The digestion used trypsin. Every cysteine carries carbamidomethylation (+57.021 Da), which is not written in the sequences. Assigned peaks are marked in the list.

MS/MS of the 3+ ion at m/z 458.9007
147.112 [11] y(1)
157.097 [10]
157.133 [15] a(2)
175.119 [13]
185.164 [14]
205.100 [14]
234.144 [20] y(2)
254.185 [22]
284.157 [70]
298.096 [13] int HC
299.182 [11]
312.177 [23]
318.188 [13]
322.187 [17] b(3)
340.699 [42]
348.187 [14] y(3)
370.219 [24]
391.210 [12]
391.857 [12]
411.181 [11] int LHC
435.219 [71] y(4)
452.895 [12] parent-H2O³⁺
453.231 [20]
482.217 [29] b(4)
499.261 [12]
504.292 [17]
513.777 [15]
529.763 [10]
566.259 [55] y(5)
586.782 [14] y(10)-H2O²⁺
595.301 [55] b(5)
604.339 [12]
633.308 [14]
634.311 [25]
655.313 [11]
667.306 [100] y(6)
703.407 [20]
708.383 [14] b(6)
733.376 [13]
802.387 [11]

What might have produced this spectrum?
* ALHCLLTMSNSK - 99%

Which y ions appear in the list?
y1, y2, y3, y4, y5 and y6.

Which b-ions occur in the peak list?
b3, b4, b5 and b6.

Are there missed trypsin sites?
There are none.

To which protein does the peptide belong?
Transducin/WD40 repeat-like superfamily protein (TWD40-2, F4KIH8), residues 965 to 976; it is shared, with other genes numbering 6.